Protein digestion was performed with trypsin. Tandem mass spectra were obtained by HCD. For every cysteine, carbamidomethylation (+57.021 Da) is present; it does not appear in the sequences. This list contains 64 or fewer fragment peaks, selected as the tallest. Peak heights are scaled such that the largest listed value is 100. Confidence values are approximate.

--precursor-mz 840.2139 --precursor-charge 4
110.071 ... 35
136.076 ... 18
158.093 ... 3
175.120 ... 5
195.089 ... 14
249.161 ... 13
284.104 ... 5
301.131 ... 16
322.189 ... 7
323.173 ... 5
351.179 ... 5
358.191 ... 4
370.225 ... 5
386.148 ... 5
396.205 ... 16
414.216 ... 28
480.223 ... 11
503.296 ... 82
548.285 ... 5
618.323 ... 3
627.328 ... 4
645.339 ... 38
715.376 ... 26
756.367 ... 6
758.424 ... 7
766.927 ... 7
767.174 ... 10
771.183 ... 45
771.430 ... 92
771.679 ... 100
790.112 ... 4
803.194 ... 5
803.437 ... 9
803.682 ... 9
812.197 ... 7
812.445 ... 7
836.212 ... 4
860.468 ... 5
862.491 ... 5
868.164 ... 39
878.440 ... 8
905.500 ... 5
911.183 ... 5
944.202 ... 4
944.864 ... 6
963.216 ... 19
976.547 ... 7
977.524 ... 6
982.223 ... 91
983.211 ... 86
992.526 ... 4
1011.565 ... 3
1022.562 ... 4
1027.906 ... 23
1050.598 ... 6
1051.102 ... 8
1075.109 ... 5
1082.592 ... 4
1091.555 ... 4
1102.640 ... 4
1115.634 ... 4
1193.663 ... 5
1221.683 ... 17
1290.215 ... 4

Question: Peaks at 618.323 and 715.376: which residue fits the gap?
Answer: Observed 97.053, residue mass 97.053, matched to proline (P).

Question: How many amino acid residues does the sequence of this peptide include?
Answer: It has 29 residues.

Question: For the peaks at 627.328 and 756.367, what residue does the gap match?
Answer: Gap: 129.039 | Match: glutamate (E) | Residue mass: 129.043

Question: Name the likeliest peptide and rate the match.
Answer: IYHGGVEPSLRKVVWRYLLNVYPDGLTGR
Confidence in the match: 99%

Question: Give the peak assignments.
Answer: y1+ = 175.120, y5+ = 503.296, y6+ = 618.323, y7+ = 715.376, y7++ = 358.191, y8+ = 878.440, y10+ = 1091.555, y18++ = 1075.109, y22+++ = 868.164, y23+++ = 911.183, y24+++ = 944.202, y25+++ = 963.216, y26+++ = 982.223, y27+++ = 1027.906, y27++++ = 771.183, b3+ = 414.216, b6+ = 627.328, b7+ = 756.367, y1-NH3+ = 158.093, b3-H2O+ = 396.205, a2+ = 249.161, internal HG = 195.089, internal YH = 301.131, internal HGGV = 351.179, imm. H = 110.071, imm. Y = 136.076, y27++++ iso1 = 771.430, y27++++ iso2 = 771.679